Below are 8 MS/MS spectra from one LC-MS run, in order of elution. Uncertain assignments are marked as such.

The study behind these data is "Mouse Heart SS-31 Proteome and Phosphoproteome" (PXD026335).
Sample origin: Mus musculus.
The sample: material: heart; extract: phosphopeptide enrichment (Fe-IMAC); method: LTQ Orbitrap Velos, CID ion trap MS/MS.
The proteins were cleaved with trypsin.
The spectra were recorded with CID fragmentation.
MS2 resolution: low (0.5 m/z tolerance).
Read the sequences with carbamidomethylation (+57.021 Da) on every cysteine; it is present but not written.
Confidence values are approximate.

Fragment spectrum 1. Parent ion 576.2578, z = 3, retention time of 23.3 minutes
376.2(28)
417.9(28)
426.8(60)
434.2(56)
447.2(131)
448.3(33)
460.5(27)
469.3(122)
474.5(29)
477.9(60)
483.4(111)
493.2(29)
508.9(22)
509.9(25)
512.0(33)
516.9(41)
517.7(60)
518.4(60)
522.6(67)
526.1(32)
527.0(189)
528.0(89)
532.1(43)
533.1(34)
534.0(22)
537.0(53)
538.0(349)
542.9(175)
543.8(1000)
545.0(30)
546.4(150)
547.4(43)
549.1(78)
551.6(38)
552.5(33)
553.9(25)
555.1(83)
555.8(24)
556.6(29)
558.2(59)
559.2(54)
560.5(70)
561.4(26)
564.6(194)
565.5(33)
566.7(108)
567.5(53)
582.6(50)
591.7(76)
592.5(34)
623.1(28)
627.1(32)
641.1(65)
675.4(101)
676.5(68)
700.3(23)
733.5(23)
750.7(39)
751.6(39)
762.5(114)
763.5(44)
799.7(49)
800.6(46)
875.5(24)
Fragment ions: 376.2 y3; 447.2 y4; 448.3 y4 iso1; 477.9 b9-H3PO4²⁺; 483.4 b8²⁺; 527.0 b9²⁺; 543.8 precursor-H3PO4³⁺; 546.4 y5; 547.4 y5 iso1; 675.4 y6; 762.5 y7; 763.5 y7 iso1; 875.5 y8
Proposed sequence: KTGS(+79.97)HNM(+15.99)LSEVANSR
Confidence: high
Not ruled out: KT(+79.97)GSHNM(+15.99)LSEVANSR - very low
The site of the modification is ambiguous.
Formula: C65H112N23O28PS; Calculated mass: 1725.7505 Da; Precursor mass error: +0.6 ppm

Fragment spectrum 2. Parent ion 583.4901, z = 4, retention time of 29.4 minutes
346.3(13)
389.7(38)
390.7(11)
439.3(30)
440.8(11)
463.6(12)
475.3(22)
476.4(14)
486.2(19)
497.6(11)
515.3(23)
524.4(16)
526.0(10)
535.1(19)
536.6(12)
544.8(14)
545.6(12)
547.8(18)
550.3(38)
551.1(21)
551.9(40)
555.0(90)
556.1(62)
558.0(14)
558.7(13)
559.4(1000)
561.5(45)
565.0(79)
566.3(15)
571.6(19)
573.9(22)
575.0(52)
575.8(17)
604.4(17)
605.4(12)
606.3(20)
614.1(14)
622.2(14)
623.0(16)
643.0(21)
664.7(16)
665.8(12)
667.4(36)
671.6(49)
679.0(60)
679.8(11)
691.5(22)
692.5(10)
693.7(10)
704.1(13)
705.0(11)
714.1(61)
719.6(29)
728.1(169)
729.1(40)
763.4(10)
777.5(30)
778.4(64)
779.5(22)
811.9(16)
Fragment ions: 559.4 precursor-H3PO4⁴⁺; 643.0 b10²⁺; 679.0 b12-H3PO4²⁺; 691.5 y5; 692.5 y5 iso1; 728.1 b12²⁺; 777.5 b13²⁺
Proposed sequence: (-17.03)-QRSHS(+79.97)HEDEDGIVSSEYHR
Confidence: low
Not ruled out: (-17.03)-QRS(+79.97)HSHEDEDGIVSSEYHR - low
The site of the modification is ambiguous.

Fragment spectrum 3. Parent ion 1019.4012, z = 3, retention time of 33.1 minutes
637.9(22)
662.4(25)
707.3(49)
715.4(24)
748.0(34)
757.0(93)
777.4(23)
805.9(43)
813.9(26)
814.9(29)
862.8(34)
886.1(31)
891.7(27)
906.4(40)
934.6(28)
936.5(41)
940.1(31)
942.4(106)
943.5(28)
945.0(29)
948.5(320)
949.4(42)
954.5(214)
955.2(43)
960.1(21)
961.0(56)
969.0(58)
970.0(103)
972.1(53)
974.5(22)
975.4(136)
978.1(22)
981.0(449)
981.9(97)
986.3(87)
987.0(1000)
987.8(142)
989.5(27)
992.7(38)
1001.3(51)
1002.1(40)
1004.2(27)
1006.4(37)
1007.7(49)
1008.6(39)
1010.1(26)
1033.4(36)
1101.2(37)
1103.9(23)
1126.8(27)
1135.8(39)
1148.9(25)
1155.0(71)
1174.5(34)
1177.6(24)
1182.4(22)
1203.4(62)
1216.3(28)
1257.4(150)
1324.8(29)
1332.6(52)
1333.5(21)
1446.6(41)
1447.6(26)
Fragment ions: 662.4 y5; 707.3 b12-H3PO4²⁺; 777.4 y6; 805.9 b13²⁺; 813.9 b14-H3PO4²⁺; 886.1 b16-H3PO4²⁺; 906.4 y7; 936.5 b17-H3PO4²⁺; 987.0 precursor-H3PO4³⁺; 989.5 y8-H3PO4; 1006.4 y17²⁺; 1148.9 b20-H3PO4²⁺; 1174.5 b9; 1177.6 y10-H3PO4; 1257.4 y10-H2O; 1332.6 y11; 1333.5 y11 iso1; 1446.6 y12
Proposed sequence: KREDEEEEEGS(+79.97)IVNGSTT(+79.97)EDEEQTR
Confidence: low
Not ruled out: KREDEEEEEGS(+79.97)IVNGST(+79.97)TEDEEQTR - very low; KREDEEEEEGS(+79.97)IVNGS(+79.97)TTEDEEQTR - very low
The site of the modification is ambiguous.

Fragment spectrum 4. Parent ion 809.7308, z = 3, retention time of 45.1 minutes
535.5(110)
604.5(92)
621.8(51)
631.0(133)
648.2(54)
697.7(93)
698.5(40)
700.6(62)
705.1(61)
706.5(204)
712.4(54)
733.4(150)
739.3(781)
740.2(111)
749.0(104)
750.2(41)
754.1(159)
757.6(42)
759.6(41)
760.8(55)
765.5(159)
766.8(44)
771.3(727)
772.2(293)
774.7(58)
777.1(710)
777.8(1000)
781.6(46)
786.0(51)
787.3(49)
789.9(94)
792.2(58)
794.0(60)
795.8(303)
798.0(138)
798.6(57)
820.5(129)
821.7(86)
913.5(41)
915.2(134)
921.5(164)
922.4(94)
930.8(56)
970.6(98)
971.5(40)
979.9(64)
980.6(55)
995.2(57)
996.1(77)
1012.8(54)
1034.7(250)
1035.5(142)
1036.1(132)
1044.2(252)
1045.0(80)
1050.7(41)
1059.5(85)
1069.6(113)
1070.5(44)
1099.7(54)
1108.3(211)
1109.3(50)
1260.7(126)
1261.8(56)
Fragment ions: 535.5 b10-H3PO4²⁺; 631.0 y11²⁺; 697.7 b12²⁺; 705.1 b13-H3PO4²⁺; 733.4 y6; 739.3 y19³⁺ or b7-H2O; 749.0 y13-H2O²⁺; 754.1 b13²⁺; 777.1 precursor-H3PO4³⁺; 795.8 b14-H2O²⁺ or b14-NH3²⁺; 820.5 y7; 913.5 b8; 915.2 y16²⁺; 921.5 y8; 922.4 y8 iso1; 970.6 y17-H2O²⁺; 995.2 y18-H3PO4²⁺; 1044.2 y18²⁺; 1069.6 b10-H3PO4; 1070.5 b10-H3PO4 iso1; 1108.3 y19²⁺; 1260.7 y11; 1261.8 y11 iso1
Proposed sequence: LVKEESARSS(+79.97)PELTSESLTQR
Confidence: moderate
Not ruled out: LVKEESARS(+79.97)SPELTSESLTQR - very low; LVKEES(+79.97)ARSSPELTSESLTQR - very low
The site of the modification is ambiguous.

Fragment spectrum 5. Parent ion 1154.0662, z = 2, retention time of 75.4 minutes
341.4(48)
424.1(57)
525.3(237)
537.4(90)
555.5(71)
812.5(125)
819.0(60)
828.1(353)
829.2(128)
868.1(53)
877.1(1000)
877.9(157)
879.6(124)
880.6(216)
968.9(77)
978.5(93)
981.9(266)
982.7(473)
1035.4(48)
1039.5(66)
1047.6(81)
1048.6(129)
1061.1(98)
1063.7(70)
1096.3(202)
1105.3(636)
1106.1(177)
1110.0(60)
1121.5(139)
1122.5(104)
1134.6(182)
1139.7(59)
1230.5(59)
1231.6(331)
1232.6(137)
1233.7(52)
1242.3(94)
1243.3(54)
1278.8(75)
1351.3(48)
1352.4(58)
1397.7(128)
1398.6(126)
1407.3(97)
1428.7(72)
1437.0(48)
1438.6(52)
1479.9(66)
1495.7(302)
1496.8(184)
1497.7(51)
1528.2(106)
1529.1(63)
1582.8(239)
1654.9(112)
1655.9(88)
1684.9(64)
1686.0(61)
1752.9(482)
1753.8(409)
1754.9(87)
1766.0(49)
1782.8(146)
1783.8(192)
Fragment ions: 341.4 y3; 424.1 b5-H2O; 525.3 y5; 537.4 b6-H2O; 555.5 b6; 812.5 b8; 828.1 y17-H3PO4²⁺ or y16²⁺; 868.1 y17-H2O²⁺; 877.1 y17²⁺; 879.6 y9; 978.5 b10-H3PO4; 981.9 y19²⁺; 1047.6 y11; 1061.1 y21²⁺; 1105.3 precursor-H3PO4²⁺; 1134.6 y12; 1231.6 y13; 1232.6 y13 iso1; 1397.7 y15-H3PO4; 1398.6 y14; 1428.7 b14; 1495.7 y15; 1496.8 y15 iso1; 1654.9 y17-H3PO4; 1655.9 y17-H3PO4 iso1; 1684.9 b18-H3PO4; 1686.0 b18-H3PO4 iso1; 1752.9 y17; 1753.8 y17 iso1; 1782.8 b18; 1783.8 b18 iso1
Proposed sequence: VSSAPIPCPS(+79.97)PSPAPSAVPSPPK
Confidence: high
Formula: C99H160N25O34PS; Calculated mass: 2306.1018 Da; Precursor mass error: +7.0 ppm

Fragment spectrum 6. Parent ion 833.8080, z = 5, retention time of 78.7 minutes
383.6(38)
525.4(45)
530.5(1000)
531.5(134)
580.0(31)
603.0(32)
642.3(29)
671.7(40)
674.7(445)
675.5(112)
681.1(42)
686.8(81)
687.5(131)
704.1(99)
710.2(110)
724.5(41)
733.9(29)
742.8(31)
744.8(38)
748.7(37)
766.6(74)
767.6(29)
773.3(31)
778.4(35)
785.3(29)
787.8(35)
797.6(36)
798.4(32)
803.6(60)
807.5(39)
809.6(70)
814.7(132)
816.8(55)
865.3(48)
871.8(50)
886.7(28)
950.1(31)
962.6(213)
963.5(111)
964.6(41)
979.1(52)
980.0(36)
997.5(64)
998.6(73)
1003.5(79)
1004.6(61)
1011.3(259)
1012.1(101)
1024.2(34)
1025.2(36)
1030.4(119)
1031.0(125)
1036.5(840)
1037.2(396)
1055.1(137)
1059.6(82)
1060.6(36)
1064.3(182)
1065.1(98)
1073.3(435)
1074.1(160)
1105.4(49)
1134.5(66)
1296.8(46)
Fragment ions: 530.5 y9²⁺; 686.8 b20³⁺; 687.5 b13²⁺; 766.6 y6; 767.6 y6 iso1; 814.7 precursor-H3PO4⁵⁺; 962.6 y8; 963.5 y8 iso1; 979.1 b19²⁺; 998.6 b9; 1011.3 y18²⁺; 1036.5 b30³⁺; 1059.6 y9; 1060.6 y9 iso1; 1064.3 b21-H2O²⁺; 1073.3 b21²⁺; 1296.8 y24²⁺
Proposed sequence: RPHHSQPASACGSLSPASQTSPPS(+79.97)PPPPLVPPVPEDLHR
Confidence: moderate
Not ruled out: RPHHSQPASACGSLSPASQTS(+79.97)PPSPPPPLVPPVPEDLHR - very low; RPHHSQPASACGSLS(+79.97)PASQTSPPSPPPPLVPPVPEDLHR - very low
The site of the modification is ambiguous.

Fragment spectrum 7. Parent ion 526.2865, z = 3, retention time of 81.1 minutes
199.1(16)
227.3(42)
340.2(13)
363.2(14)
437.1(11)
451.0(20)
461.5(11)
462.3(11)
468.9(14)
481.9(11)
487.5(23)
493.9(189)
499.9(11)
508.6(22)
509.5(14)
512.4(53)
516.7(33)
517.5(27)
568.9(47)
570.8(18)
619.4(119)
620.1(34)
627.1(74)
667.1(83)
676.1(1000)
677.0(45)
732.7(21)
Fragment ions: 227.3 b2; 493.9 precursor-H3PO4³⁺; 512.4 y9²⁺; 568.9 y10²⁺; 619.4 y11²⁺; 627.1 y12-H3PO4²⁺; 667.1 y12-H2O²⁺; 676.1 y12²⁺; 732.7 y13²⁺
Proposed sequence: LILTLTHGS(+79.97)VVSTR
Confidence: moderate
Not ruled out: LILTLT(+79.97)HGSVVSTR - very low
The site of the modification is ambiguous.

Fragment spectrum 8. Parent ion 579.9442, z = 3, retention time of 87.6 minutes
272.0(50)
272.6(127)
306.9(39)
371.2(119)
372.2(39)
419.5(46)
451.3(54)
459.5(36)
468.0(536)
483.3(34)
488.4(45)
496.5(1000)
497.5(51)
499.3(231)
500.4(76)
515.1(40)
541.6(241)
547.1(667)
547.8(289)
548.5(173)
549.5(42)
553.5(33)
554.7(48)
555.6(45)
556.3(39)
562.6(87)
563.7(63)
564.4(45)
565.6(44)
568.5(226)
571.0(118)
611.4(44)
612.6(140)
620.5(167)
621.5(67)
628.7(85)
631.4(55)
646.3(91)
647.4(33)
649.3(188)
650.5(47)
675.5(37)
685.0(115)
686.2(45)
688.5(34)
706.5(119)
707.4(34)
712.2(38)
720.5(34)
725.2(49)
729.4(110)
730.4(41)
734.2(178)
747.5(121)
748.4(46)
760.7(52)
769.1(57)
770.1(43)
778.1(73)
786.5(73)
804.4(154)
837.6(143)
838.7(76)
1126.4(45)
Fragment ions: 371.2 y3; 372.2 y3 iso1; 419.5 y7²⁺; 468.0 y8²⁺; 483.3 b4; 496.5 y9²⁺; 499.3 y4; 500.4 y4 iso1; 547.1 y10²⁺; 547.8 precursor-H3PO4³⁺; 548.5 b5-H3PO4; 549.5 b5-H3PO4 iso1; 612.6 y5; 620.5 b11²⁺; 628.7 y11²⁺; 646.3 b5; 647.4 b5 iso1; 649.3 b6-H3PO4; 650.5 b6-H3PO4 iso1; 706.5 b7-H3PO4; 707.4 b7-H3PO4 iso1; 720.5 y13-H3PO4²⁺; 729.4 b6-H2O; 730.4 b6-H2O iso1; 734.2 b13²⁺; 747.5 b6; 748.4 b6 iso1; 804.4 b7; 837.6 y7; 838.7 y7 iso1; 1126.4 b10
Proposed sequence: SLS(+79.97)DYTGPPQLQVPR
Confidence: high
Not ruled out: S(+79.97)LSDYTGPPQLQVPR - very low
The site of the modification is ambiguous.
Formula: C73H117N20O27P; Calculated mass: 1736.8135 Da; Precursor mass error: -1.5 ppm